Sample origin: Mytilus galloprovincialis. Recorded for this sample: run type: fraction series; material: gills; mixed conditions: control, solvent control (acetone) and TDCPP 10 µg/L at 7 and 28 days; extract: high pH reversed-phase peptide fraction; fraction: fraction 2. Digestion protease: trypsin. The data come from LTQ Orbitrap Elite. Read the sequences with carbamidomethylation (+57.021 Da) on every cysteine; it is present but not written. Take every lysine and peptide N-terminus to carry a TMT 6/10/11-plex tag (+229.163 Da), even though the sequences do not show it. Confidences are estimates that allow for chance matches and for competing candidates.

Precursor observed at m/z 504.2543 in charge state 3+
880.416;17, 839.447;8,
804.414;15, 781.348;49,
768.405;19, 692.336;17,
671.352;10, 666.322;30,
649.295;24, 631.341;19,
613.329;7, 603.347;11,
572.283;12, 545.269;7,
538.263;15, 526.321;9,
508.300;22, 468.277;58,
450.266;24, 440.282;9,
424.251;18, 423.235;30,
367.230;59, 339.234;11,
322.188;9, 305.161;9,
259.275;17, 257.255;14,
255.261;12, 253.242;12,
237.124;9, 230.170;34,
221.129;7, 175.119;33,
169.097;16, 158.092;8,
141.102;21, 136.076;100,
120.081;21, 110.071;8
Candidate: HTYVDQDTFR
Confidence: 99%
Other possibilities: none
Modified residues: only the fixed ones
Molecular formula: C64[13C]4H100N17[15N]O21
Calculated mass: 1509.7415 Da
Share of listed intensity explained: 71%
Bond coverage: 9 of 9
Measured neutral mass: 1509.741 Da
Annotated peaks:
110.071 → Imm-H
120.081 → Imm-F
136.076 → Imm-Y
158.092 → y1-NH3
175.119 → y1
230.170 → intact tag
305.161 → y2-NH3
322.188 → y2
339.234 → a1
367.230 → b1
423.235 → y3
440.282 → a2
450.266 → b2-H2O
468.277 → b2
538.263 → y4
603.347 → a3
613.329 → b3-H2O
631.341 → b3
649.295 → y5-NH3
666.322 → y5
781.348 → y6
880.416 → y7